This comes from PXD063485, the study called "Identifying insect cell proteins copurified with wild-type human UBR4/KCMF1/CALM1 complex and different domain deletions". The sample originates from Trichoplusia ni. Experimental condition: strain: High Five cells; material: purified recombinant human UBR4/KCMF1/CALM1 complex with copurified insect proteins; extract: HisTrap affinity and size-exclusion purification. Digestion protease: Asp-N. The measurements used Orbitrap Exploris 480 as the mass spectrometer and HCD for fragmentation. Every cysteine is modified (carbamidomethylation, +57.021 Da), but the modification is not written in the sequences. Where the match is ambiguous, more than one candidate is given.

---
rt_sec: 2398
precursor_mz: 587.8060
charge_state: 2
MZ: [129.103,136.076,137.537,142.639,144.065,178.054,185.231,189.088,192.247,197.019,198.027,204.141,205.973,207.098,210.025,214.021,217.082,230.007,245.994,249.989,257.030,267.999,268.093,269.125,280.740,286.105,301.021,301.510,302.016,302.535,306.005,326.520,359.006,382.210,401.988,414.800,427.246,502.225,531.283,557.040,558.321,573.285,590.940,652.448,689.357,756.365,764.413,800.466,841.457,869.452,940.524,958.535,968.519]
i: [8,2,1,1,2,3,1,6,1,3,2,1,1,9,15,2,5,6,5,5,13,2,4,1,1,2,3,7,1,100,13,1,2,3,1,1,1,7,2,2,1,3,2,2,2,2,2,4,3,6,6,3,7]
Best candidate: DTSAPRQLVTS (very high)
Calculated mass: 1173.5990 Da; Cleavages seen: 5 of 10; Order not fixed by the main ion series: D1-T2, S3-A4, P5-Q7, T10-S11
Peak identities: 189.088 a2 | 207.098 y2 | 217.082 b2 | 286.105 b3-H2O | 427.246 y8-H2O^2+ | 756.365 b7 | 800.466 y7 | 841.457 a8 | 869.452 b8 | 940.524 y9-H2O | 958.535 y9 | 968.519 b9